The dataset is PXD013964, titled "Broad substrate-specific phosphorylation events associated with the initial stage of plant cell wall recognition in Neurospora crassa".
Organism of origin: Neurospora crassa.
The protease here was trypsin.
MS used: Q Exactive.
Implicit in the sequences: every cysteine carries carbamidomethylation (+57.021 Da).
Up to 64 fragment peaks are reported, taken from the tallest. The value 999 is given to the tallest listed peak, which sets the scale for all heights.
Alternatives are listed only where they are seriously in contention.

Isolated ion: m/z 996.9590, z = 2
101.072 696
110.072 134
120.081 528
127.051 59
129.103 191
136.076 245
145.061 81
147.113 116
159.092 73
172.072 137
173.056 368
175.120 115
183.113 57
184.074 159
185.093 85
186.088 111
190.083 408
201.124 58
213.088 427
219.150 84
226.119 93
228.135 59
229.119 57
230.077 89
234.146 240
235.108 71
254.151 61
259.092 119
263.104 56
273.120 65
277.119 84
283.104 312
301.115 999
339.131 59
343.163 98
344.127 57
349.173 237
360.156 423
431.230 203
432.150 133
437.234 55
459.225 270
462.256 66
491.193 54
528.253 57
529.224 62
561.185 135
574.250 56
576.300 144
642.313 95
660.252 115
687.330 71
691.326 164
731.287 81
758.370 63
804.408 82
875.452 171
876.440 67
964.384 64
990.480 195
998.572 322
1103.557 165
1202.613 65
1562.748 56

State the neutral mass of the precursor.
It is 1991.903 Da, since (m/z − 1.00728) × 2 gives that value.

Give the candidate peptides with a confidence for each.
DGQMPDFVIDAIDNIDSK, firm

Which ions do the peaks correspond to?
y1 +K (147.11); y2 +S (234.15); y3 +D (349.17); y4 +I (462.26); y5 +N (576.30); y6 +D (691.33); y7 +I (804.41); y8 +A (875.45); y9 +D (990.48); y10 +I (1103.56); y11 +V (1202.61); b2 +DG (173.06); b3 +Q (301.12); b4 +M (432.15); y1-H2O (129.10); b3-H2O (283.10); a2 (145.06); a3 (273.12); int PD-CO (185.09); int GQ (186.09); int ID-CO (201.12); int PD (213.09); int NI (228.14); int ID (229.12); int DN (230.08); int DF-CO (235.11); int DF (263.10); int IDN (343.16); int MPD (344.13); int PDF (360.16); int PDFV (459.23); int MPDF (491.19); imm Q (101.07); imm F (120.08)

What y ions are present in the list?
y1, y2, y3, y4, y5, y6, y7, y8, y9, y10 and y11.